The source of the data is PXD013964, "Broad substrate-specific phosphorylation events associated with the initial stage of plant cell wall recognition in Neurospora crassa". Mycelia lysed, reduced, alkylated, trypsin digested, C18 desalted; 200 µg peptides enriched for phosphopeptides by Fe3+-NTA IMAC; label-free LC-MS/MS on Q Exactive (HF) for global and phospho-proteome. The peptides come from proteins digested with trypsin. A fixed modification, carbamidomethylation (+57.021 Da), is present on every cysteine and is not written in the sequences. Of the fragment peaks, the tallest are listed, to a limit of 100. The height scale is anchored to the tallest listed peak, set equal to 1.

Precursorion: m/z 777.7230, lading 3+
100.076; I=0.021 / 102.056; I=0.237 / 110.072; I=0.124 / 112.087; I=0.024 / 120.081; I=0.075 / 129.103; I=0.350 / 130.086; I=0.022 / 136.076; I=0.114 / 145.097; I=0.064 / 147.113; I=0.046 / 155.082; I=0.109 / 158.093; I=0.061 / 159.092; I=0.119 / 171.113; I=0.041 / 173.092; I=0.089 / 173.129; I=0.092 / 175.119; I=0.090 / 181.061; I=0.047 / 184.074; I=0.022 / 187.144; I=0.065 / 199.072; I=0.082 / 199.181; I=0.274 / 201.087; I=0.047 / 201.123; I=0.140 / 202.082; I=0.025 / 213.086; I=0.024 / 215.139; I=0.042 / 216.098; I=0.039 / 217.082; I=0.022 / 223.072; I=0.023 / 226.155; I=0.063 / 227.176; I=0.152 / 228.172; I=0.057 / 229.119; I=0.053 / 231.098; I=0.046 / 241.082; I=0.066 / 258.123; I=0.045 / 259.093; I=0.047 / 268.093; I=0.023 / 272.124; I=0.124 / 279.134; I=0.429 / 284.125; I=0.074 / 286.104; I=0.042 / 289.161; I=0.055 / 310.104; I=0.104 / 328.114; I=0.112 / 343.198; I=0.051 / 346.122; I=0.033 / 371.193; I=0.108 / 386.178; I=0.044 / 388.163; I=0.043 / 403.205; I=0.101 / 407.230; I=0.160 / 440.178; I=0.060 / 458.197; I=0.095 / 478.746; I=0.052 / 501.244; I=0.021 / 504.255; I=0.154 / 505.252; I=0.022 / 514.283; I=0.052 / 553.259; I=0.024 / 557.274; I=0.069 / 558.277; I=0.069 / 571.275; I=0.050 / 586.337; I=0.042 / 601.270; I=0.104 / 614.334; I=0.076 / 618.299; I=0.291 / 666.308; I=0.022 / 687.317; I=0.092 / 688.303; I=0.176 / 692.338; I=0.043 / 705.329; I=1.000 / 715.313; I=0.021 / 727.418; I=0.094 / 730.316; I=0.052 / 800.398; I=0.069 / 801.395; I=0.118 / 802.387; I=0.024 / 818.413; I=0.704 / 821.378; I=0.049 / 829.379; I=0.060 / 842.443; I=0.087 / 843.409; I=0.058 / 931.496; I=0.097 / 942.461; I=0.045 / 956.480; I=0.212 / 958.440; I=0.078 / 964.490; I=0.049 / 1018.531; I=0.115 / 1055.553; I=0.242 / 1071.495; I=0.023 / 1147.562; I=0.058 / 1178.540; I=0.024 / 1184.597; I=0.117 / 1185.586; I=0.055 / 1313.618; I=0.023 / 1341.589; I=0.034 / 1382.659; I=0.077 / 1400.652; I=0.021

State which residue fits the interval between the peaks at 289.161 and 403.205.
Delta = 114.044; match: asparagine (N) (residue mass 114.043).

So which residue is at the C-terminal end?
Arginine, R.

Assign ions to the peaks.
102.056 (immonium E); 110.072 (immonium H); 112.087 (immonium R-NH3); 136.076 (immonium Y); 158.093 (y1-NH3+); 173.129 (int. SL-CO); 175.119 (y1+); 184.074 (int. SN-H2O); 199.072 (int. ES-H2O); 199.181 (a2+); 201.123 (int. SL); 202.082 (int. SN); 216.098 (int. NT); 217.082 (int. ES); 227.176 (b2+); 229.119 (int. LD); 231.098 (int. EE-CO); 241.082 (int. EE-H2O); 259.093 (int. EE); 289.161 (y3+); 328.114 (int. EES-H2O); 346.122 (int. EES); 386.178 (y4-NH3+); 388.163 (int. YSH); 403.205 (y4+); 478.746 (b8++); 501.244 (int. LYSH); 504.255 (y5+); 586.337 (a5+); 601.270 (y6-NH3+); 614.334 (b5+); 618.299 (y6+); 687.317 (y7-H2O+); 688.303 (y7-NH3+); 705.329 (y7+); 727.418 (b6+); 800.398 (y8-H2O+); 801.395 (y8-NH3+); 818.413 (y8+); 842.443 (b7+); 931.496 (y9+); 956.480 (b8+); 1018.531 (y10+); 1055.553 (b9+); 1147.562 (y11+); 1184.597 (b10+); 1382.659 (b12-H2O+)

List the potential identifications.
ILYSHLDNVEESLLSNTNGGR - near certain

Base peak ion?
The peak at m/z 705.329 is the ion y7+, which here means the last 7 residues (SNTNGGR), charge 1+.

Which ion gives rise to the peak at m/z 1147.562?
For m/z 1147.562, the assignment is y11+: the last 11 residues (ESLLSNTNGGR), charge 1+.

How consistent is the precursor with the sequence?
Calc. m/z 777.7240, error -1.3 ppm.